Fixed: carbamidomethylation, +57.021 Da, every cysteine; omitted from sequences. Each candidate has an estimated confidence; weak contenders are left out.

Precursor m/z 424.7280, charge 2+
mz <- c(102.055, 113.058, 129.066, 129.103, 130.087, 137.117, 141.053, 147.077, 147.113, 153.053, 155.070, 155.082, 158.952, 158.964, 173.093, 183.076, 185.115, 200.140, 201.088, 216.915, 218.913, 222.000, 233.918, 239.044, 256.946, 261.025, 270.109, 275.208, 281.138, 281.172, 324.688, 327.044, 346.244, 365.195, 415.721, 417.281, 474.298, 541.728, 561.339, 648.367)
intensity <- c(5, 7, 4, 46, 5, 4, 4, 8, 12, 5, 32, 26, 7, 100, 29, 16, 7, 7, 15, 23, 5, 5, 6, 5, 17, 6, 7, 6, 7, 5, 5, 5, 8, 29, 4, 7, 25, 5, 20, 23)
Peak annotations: {"y1": 147.11, "y2": 275.21, "y3": 346.24, "y4": 417.28, "y5": 474.30, "y6": 561.34, "y6(2+)": 281.17, "y7": 648.37, "y7(2+)": 324.69, "b2": 201.09, "y1-18": 129.10, "y1-17": 130.09, "b2-18": 183.08, "b3-18": 270.11, "a1": 102.06, "a2": 173.09, "precursor-18(2+)": 415.72}
Rank 1: EASSGAAKK
Conf.: 99%
Formula: C34H61N11O14
Matched intensity: 43%
Backbone bonds with an ion: 7 of 8
From protein: Collagen alpha-1(VI) chain (COL6A1, P12109)
Species: Homo sapiens
Neutral mass: 847.441 Da
Stretches of unproven order: E1-A2

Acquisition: Source organism: Homo sapiens. Experimental condition: material: breast tumour tissue (FFPE) spiked with super-SILAC mix. Digestion: trypsin. Fragmentation | HCD.